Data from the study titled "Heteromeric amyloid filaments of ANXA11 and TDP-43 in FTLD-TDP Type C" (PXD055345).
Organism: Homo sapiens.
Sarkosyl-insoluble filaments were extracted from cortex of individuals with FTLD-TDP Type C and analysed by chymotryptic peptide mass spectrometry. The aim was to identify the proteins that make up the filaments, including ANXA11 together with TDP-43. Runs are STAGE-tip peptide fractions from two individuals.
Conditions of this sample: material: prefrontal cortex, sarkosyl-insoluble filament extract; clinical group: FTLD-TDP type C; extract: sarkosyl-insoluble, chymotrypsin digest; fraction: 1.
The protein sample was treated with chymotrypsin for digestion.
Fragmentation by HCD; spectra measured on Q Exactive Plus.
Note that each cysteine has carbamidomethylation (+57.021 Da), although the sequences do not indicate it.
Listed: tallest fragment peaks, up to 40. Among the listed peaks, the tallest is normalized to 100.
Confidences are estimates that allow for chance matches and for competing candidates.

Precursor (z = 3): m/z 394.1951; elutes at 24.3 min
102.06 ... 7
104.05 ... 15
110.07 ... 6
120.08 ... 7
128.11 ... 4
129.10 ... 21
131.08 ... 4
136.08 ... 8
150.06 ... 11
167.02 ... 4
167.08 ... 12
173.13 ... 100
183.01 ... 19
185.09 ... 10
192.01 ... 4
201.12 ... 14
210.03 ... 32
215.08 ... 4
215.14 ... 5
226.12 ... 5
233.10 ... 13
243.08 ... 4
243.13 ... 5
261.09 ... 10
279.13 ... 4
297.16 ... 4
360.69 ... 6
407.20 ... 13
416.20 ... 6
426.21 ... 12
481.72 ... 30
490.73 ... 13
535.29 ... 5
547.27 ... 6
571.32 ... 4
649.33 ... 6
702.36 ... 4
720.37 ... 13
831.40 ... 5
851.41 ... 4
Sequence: SLEMANKKEM
Certainty: high, 99%
PTMs: none | Elemental formula: C48H85N13O17S2 | Monoisotopic mass: 1179.5628 Da | Explained intensity: 61% | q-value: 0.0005 | From protein: Small ribosomal subunit protein uS15m (MRPS15, P82914) | Protein positions: 94-103 | Precursor neutral mass: 1179.563 Da | Specificity: one end was not made by the enzyme
Explained peaks: 150.06 (y1), 407.20 (y3), 535.29 (y4), 649.33 (y5), 720.37 (y6), 360.69 (y6(2+)), 851.41 (y7), 426.21 (y7(2+)), 490.73 (y8(2+)), 547.27 (y9(2+)), 201.12 (b2), 261.09 (y2-H2O), 702.36 (y6-H2O), 481.72 (y8-H2O(2+)), 173.13 (a2), 215.14 (internal LE-CO), 243.13 (internal LE), 102.06 (imm(E)), 104.05 (imm(M))